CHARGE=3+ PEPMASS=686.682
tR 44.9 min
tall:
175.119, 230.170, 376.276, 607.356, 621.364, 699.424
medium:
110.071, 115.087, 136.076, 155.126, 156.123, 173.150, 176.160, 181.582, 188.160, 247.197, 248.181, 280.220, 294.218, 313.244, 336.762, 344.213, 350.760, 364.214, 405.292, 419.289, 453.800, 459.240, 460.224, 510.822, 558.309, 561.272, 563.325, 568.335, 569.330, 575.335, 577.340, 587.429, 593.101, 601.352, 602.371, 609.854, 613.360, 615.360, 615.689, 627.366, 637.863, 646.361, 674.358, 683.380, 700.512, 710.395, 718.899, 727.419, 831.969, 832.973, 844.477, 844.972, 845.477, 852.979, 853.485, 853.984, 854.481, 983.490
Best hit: (tmt)-K(tmt)LHS(ph)NDT(ph)EALRR, 0.99
Calculated monoisotopic mass: 2057.0226 Da
Matched intensity: 29%
Neutral mass: 2057.024 Da
Residues whose order the peaks leave open: S4-R11
Interpreted peaks:
mz,ion
175.119,y1
587.429,b1
294.218,b1(2+)
700.512,b2
350.760,b2(2+)
419.289,b3(2+)
727.419,y6-H3PO4
364.214,y6-H3PO4(2+)
453.800,b4-H3PO4(2+)
510.822,b5-H3PO4(2+)
568.335,b6-H3PO4(2+)
110.071,imm(H)
230.170,cleaved tag

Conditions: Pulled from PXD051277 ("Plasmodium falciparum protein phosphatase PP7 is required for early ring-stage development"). The material is from Plasmodium falciparum 3D7. Sample conditions: strain: 3D7 DiCre PP7-HA:loxP; material: schizonts (saponin-lysed parasite pellet); medium: RPMI 1640 with Albumax II in human erythrocytes; extract: SMOAC phosphopeptide enrichment, basic reversed-phase fractionation; tmt channels: vehicle (DMSO) vs rapamycin-induced PP7 disruption, 5 each; fraction: fraction 4. Digest: trypsin. Instrument and fragmentation method: Orbitrap Eclipse, HCD.